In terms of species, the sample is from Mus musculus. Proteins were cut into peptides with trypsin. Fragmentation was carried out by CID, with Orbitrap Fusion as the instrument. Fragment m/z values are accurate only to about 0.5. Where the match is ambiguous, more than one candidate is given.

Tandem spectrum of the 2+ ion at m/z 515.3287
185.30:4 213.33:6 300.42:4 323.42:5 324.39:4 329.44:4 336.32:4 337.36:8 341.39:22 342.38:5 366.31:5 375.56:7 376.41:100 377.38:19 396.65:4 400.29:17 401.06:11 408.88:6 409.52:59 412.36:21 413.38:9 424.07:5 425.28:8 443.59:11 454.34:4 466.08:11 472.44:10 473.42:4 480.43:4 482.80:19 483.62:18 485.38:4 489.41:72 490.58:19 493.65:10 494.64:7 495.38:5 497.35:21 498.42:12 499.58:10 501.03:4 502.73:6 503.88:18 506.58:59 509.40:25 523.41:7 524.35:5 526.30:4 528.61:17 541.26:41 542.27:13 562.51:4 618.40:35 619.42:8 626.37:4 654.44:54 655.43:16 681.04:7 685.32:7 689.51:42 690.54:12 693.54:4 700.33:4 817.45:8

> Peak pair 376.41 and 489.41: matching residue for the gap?
They sit 113.00 apart, and that matches leucine or isoleucine (L/I) (residue mass 113.08).

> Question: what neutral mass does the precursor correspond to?
Computed: 1028.643 Da. Method: (m/z − 1.00728) × 2.

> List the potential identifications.
VLQAELK[+229.1629]
Probability correct: 99%

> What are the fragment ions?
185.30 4 a2
213.33 6 b2
300.42 4 none
323.42 5 none
324.39 4 none
329.44 4 none
336.32 4 none
337.36 8 none
341.39 22 b3
342.38 5 none
366.31 5 none
375.56 7 none
376.41 100 y1
377.38 19 y1 isotope
396.65 4 none
400.29 17 none
401.06 11 none
408.88 6 none
409.52 59 y5 2+
412.36 21 b4
413.38 9 none
424.07 5 none
425.28 8 none
443.59 11 none
454.34 4 none
466.08 11 y6 2+
472.44 10 y2-NH3
473.42 4 none
480.43 4 none
482.80 19 none
483.62 18 none
485.38 4 none
489.41 72 y2
490.58 19 y2 isotope
493.65 10 none
494.64 7 none
495.38 5 none
497.35 21 none
498.42 12 none
499.58 10 none
501.03 4 none
502.73 6 none
503.88 18 none
506.58 59 precursor-H2O 2+
509.40 25 none
523.41 7 b5-H2O
524.35 5 none
526.30 4 none
528.61 17 none
541.26 41 b5
542.27 13 b5 isotope
562.51 4 none
618.40 35 y3
619.42 8 y3 isotope
626.37 4 none
654.44 54 b6
655.43 16 b6 isotope
681.04 7 none
685.32 7 none
689.51 42 y4
690.54 12 y4 isotope
693.54 4 none
700.33 4 none
817.45 8 y5

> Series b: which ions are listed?
b2, b3, b4, b5 and b6.